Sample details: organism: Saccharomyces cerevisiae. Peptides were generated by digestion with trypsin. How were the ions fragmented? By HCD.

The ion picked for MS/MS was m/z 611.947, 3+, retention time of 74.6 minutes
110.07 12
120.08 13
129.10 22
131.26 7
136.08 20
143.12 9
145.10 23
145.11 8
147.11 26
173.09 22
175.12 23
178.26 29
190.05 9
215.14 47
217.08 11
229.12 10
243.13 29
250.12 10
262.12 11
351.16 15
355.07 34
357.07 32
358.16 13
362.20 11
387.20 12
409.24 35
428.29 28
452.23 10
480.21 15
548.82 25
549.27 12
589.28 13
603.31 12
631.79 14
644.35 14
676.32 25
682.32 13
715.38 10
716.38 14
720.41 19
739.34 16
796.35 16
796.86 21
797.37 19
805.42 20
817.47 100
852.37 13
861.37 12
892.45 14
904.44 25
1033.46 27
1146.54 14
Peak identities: 215.14: a2, 243.13: b2, 1033.46: y8, 904.44: y7, 676.32: y5, 175.12: y1, 796.86: y13^2+i, 136.08: immonium Y, 796.35: y13^2, 1146.54: y9, 852.37: y14-17^2, 358.16: b3, 589.28: y4, 110.07: immonium H, 452.23: y3
Top hit: LEDNTDLEDISHNYR, 0.99
Formula: C76H116N22O31; Explained intensity: 31%; Observed mass: 1832.819 Da; Residues the ladder does not order: L1-E2, N4-D6, D9-I10, N13-Y14